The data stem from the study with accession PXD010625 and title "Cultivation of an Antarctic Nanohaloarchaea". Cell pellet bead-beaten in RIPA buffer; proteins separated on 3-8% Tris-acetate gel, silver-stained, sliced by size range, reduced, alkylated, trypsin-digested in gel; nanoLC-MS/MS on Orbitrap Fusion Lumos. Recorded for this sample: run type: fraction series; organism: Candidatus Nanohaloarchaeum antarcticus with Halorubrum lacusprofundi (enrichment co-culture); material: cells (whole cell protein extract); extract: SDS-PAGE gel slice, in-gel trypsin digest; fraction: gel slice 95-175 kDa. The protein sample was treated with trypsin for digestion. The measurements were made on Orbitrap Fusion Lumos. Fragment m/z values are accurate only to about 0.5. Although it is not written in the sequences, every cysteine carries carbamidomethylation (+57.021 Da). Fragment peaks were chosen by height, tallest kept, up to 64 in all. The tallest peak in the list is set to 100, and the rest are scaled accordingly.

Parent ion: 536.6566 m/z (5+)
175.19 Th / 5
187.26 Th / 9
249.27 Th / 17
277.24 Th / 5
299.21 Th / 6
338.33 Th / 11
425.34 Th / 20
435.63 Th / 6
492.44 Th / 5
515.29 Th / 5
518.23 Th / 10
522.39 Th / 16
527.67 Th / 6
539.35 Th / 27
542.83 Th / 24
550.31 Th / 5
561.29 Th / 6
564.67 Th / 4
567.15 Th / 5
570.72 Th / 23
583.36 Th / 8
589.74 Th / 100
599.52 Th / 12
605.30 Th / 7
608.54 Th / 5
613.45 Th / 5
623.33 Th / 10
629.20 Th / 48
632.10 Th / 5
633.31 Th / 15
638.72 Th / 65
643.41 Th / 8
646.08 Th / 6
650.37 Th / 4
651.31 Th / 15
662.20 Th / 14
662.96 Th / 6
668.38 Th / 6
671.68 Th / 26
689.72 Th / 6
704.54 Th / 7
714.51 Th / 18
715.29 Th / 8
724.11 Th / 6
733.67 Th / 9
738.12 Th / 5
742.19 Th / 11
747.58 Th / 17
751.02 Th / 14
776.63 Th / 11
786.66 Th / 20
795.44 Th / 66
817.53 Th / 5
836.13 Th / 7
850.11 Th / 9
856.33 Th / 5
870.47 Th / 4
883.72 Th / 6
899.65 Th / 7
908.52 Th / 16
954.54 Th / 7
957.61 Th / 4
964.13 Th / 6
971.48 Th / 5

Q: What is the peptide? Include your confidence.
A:
* TLSHYRPNDLSSEAHGFVENSYR	99%

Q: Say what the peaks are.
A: 589.74 (b16+++) | 638.72 (b17+++) | 539.35 (y4) | 671.68 (b18+++) | 542.83 (b9++) | 570.72 (b15+++) | 786.66 (b14++) | 425.34 (y3) | 714.51 (b19+++) | 522.39 (y4-NH3) | 651.31 (y5-NH3) | 751.02 (b13++) | 599.52 (b10++) | 338.33 (y2) | 742.19 (y13++ or b13-H2O++) | 187.26 (a2) | 954.54 (y8-NH3) | 883.72 (b16++) | 668.38 (y5) | 175.19 (y1) | 971.48 (y8) | 650.37 (y5-H2O)

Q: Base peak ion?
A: Peak at m/z 589.74, assigned b16+++: the first 16 residues (TLSHYRPNDLSSEAHG), charge 3+.